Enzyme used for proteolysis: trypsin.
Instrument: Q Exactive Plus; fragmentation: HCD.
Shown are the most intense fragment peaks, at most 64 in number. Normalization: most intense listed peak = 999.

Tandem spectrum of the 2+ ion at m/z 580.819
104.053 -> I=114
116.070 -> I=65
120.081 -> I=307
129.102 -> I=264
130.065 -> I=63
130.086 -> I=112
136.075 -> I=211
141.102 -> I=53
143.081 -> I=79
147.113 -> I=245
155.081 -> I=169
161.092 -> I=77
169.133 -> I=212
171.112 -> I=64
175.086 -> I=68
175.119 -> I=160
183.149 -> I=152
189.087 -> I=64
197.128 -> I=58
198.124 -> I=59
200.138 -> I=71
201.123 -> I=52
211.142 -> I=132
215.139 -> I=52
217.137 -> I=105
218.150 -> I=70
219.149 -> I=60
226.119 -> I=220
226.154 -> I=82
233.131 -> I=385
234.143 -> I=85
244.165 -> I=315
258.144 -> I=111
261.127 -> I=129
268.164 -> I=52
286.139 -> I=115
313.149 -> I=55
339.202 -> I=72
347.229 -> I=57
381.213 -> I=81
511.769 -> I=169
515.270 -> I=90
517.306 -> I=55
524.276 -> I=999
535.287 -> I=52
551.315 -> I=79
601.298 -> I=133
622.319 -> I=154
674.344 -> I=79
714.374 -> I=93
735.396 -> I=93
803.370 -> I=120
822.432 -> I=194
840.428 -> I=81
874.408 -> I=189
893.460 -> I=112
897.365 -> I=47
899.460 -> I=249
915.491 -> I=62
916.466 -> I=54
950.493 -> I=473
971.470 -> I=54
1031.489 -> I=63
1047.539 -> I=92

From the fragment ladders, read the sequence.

A precursor at m/z 580.819 with charge 2+ means a neutral mass of 1159.623 Da.

Take water plus a proton (19.018) as the start and read the y series from the C-terminus:
y1 147.113: +128.095 = K
y2 244.165: +97.052 = P
y(n) 535.287: +291.122 = a gap that could be Q + Y
y(n) 622.319: +87.032 = S
y(n) 735.396: +113.077 = L/I
y(n) 822.432: +87.036 = S
y(n) 893.460: +71.028 = A
y(n) 950.493: +57.033 = G
y(n) 1047.539: +97.046 = P
Last y ion to whole peptide (MH+): 113.09 = L/I

b series | from N-terminus | start H+ (1.007):
b2 211.142: +210.135 = a gap that could be L/I + P
b3 268.164: +57.022 = G
b4 339.202: +71.038 = A

What the steps support is LPGASLS[291.122]PK; they leave the rest open. L = Leu or Ile.

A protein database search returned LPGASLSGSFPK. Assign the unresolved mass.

291.122 = GSF (calculated 291.122)
Peptide mass: 1159.624 Da (calculated).

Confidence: very high
Fragment ions:
| m/z | ion |
|---|---|
| 147.113 | y(1) |
| 244.165 | y(2) |
| 535.287 | y(5) |
| 622.319 | y(6) |
| 735.396 | y(7) |
| 822.432 | y(8) |
| 893.460 | y(9) |
| 950.493 | y(10) |
| 1047.539 | y(11) |
| 524.276 | y(11)^2+ |
| 211.142 | b(2) |
| 268.164 | b(3) |
| 339.202 | b(4) |
| 129.102 | y(1)-H2O |
| 130.086 | y(1)-NH3 |
| 226.154 | y(2)-H2O |
| 515.270 | y(11)-H2O^2+ |
| 899.460 | b(10)-H2O |
| 183.149 | a(2) |
| 155.081 | internal-PG |
| 201.123 | internal-SL |
| 226.119 | internal-PGA |
| 258.144 | internal-LSG |
| 313.149 | internal-PGAS |
| 120.081 | F immonium |